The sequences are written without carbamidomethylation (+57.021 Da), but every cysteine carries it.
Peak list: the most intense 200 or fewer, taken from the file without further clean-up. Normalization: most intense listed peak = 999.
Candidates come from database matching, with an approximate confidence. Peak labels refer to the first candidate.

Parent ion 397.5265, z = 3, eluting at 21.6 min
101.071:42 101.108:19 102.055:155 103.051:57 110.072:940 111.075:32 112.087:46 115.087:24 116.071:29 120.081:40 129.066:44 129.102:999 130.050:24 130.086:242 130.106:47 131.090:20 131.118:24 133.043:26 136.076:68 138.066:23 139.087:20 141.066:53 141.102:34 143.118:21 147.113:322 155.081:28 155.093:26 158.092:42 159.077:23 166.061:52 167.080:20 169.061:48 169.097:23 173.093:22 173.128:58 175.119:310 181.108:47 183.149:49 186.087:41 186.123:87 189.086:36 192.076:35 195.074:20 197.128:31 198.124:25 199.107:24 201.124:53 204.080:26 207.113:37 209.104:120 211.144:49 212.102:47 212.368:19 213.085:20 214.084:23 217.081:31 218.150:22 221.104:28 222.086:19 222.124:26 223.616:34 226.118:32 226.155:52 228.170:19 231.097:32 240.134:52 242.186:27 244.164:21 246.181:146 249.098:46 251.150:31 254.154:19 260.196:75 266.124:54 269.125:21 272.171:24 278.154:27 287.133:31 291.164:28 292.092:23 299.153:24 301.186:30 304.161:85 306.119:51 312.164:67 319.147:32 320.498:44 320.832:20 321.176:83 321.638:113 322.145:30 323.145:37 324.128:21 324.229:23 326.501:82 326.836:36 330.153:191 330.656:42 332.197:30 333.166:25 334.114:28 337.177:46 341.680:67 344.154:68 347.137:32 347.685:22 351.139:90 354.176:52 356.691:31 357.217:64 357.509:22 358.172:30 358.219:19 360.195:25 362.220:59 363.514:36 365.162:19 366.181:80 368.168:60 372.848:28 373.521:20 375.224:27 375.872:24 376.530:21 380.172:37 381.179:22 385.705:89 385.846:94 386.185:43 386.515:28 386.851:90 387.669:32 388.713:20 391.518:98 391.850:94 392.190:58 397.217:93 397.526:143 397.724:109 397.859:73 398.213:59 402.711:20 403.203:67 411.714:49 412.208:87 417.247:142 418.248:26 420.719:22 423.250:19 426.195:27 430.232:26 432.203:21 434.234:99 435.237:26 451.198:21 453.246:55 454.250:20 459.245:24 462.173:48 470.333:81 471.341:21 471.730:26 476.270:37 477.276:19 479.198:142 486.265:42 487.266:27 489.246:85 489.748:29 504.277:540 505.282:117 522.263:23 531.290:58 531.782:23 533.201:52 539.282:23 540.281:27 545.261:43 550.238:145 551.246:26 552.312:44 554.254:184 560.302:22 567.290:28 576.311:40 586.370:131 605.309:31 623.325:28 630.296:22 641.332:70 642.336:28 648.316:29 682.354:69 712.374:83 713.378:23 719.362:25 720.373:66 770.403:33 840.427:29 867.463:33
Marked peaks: [(175.119, "y1"), (304.161, "y2"), (417.247, "y3"), (504.277, "y4"), (641.332, "y5"), (321.176, "y5 2+"), (712.374, "y6"), (356.691, "y6 2+"), (840.427, "y7"), (420.719, "y7 2+"), (489.246, "y8 2+"), (326.501, "y8 3+"), (214.084, "b2"), (351.139, "b3"), (479.198, "b4"), (550.238, "b5"), (344.154, "b6 2+"), (387.669, "b7 2+"), (158.092, "y1-NH3"), (287.133, "y2-NH3"), (486.265, "y4-H2O"), (623.325, "y5-H2O"), (312.164, "y5-H2O 2+"), (347.685, "y6-H2O 2+"), (411.714, "y7-H2O 2+"), (412.208, "y7-NH3 2+"), (334.114, "b3-NH3"), (462.173, "b4-NH3"), (231.097, "b4-H2O 2+"), (533.201, "b5-NH3"), (186.087, "a2"), (323.145, "a3"), (391.518, "parent-H2O 3+"), (397.526, "parent 3+"), (101.071, "Q immonium"), (102.055, "E immonium"), (110.072, "H immonium"), (112.087, "R-NH3 immonium"), (111.075, "H immonium isotope"), (326.836, "y8 3+ isotope"), (391.850, "parent-H2O 3+ isotope"), (397.859, "parent 3+ isotope"), (418.248, "y3 isotope"), (487.266, "y4-H2O isotope"), (489.748, "y8 2+ isotope"), (505.282, "y4 isotope"), (551.246, "b5 isotope"), (642.336, "y5 isotope"), (713.378, "y6 isotope")]
Candidate sequences:
1) [Formyl]-GQHQAHSLER: likely

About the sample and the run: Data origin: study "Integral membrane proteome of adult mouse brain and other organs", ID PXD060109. Species of origin: Mus musculus. Recorded for this sample: genotype: wild type; material: forebrain; extract: integral membrane fraction (carbonate-extracted); time: adult. The proteins underwent trypsin digestion.